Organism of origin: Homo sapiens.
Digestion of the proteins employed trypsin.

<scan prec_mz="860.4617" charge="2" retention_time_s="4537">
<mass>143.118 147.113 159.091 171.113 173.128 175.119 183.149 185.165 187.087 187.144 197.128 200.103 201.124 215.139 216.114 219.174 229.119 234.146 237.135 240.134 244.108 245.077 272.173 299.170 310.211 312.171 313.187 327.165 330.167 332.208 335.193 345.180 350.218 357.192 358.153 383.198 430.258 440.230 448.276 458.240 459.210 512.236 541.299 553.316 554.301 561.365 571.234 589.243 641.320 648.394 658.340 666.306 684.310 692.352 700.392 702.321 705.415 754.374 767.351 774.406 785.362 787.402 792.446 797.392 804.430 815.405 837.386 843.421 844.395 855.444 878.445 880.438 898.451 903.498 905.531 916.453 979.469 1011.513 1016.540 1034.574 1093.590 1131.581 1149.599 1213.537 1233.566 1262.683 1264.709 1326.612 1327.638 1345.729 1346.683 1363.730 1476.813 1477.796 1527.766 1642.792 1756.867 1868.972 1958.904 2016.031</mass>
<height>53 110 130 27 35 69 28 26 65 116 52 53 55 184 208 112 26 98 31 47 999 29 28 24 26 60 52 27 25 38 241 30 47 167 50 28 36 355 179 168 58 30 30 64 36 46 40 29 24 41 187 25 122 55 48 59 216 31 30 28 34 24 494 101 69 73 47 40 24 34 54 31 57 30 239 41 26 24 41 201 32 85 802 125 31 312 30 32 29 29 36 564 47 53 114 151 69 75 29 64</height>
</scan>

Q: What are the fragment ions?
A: 244.108 = b2 | 1149.599 = y11 | 1363.730 = y13 | 792.446 = y8 | 440.230 = b4-18 | 1262.683 = y12 | 335.193 = y3 | 905.531 = y9 | 705.415 = y7 | 216.114 = a2 | 1034.574 = y10 | 215.139 = IT internal | 448.276 = y4 | 458.240 = b4 | 357.192 = b3 | 159.091 = imm W | 187.144 = IT-28 internal | 147.113 = y1 | 234.146 = y2 | 1131.581 = y11-18 | 553.316 = b5-18 | 459.210 = TIDE internal | 201.124 = IS internal | 197.128 = IT-18 internal | 1476.813 = y14 | 561.365 = y5 | 648.394 = y6 | 173.128 = IS-28 internal | 1345.729 = y13-18 | 245.077 = DE internal | 229.119 = ID internal | 330.167 = TID internal

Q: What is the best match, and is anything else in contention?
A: GWITIDEISGSIITSK
Probability correct: 99%

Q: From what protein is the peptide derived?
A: Desmocollin-3 (DSC3, Q14574), residues 516 to 531.

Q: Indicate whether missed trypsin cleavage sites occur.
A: Count: 0.

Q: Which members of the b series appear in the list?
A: b2, b3 and b4.